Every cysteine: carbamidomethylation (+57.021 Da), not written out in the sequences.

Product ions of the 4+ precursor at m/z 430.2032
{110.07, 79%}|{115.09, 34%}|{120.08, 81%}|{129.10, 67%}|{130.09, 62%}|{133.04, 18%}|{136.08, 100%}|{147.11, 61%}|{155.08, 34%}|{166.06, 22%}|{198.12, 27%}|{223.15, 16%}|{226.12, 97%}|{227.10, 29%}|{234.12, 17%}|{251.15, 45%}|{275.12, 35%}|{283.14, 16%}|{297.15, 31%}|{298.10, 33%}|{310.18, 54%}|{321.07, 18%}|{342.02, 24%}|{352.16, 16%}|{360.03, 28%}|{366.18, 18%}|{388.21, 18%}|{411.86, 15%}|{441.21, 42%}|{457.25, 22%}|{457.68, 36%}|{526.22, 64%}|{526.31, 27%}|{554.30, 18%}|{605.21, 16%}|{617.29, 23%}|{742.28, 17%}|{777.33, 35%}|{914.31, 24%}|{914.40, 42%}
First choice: PQASGLLHHCCFYK (very high)
Chemical formula: C76H112N22O20S2; Calculated mass: 1716.7865 Da; Explained intensity: 64%; Taxon: Homo sapiens; Measured neutral mass: 1716.784 Da; Residues whose order the peaks leave open: P1-Q2, S4-G5, L6-H8, H9-F12
Peak identities: immonium Y at 136.08; b_2 at 226.12; immonium F at 120.08; immonium H at 110.07; y_1-H2O at 129.10; y_1-NH3 at 130.09; y_1 at 147.11; y_2 at 310.18; int. LH at 251.15; b_5 at 441.21; y_6^2+ at 457.68; int. HH at 275.12; int. HC at 298.10; b_3 at 297.15; a_2 at 198.12; b_4-H2O at 366.18; int. CC at 321.07; immonium C(cam) at 133.04; int. LHH at 388.21; int. LH-CO at 223.15

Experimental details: Derived from Homo sapiens. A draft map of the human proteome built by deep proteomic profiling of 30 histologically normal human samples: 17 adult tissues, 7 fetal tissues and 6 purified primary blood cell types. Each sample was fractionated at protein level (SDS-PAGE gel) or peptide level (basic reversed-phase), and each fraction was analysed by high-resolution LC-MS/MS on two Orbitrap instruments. The sample: clinical group: histologically normal; time: adult; material: gallbladder; extract: SDS-PAGE gel protein fractionation; method: gel fractionation, LTQ Orbitrap Elite; fraction: 09. The method of fragmentation was HCD.